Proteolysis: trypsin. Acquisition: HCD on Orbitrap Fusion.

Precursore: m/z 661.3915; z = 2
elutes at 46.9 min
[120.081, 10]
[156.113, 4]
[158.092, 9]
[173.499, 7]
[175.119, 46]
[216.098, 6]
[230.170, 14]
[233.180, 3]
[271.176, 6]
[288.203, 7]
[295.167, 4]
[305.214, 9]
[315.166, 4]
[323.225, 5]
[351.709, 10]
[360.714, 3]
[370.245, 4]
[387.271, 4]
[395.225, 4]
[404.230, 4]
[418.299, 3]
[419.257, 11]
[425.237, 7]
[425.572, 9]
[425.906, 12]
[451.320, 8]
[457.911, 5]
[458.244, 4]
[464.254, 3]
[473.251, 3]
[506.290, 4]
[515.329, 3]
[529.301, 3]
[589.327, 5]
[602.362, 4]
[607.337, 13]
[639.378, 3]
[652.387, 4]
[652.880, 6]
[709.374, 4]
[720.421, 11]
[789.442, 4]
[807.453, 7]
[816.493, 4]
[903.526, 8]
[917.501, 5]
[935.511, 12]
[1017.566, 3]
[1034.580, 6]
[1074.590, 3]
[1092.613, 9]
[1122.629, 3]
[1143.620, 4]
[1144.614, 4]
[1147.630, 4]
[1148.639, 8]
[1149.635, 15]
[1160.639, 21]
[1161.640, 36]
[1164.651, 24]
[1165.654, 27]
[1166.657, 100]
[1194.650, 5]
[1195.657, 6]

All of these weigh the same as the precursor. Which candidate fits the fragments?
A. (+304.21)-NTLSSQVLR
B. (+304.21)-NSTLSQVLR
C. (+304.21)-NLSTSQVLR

Candidate B: (+304.21)-NSTLSQVLR.

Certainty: 99%
What each peak is: 175.119 (y1) | 607.337 (b3) | 935.511 (b6) | 720.421 (b4) | 419.257 (b1) | 305.214 (whole tag) | 158.092 (y1-NH3) | 903.526 (y8) | 288.203 (y2) | 807.453 (b5) | 271.176 (y2-NH3) | 1034.580 (b7) | 652.880 (prec-NH3(2+)) | 589.327 (b3-H2O) | 917.501 (b6-H2O) | 602.362 (y5) | 816.493 (y7) | 506.290 (b2) | 652.387 (prec-H2O(2+)) | 370.245 (y3-NH3) | 315.166 (int. SQV) | 387.271 (y3) | 789.442 (b5-H2O) | 515.329 (y4)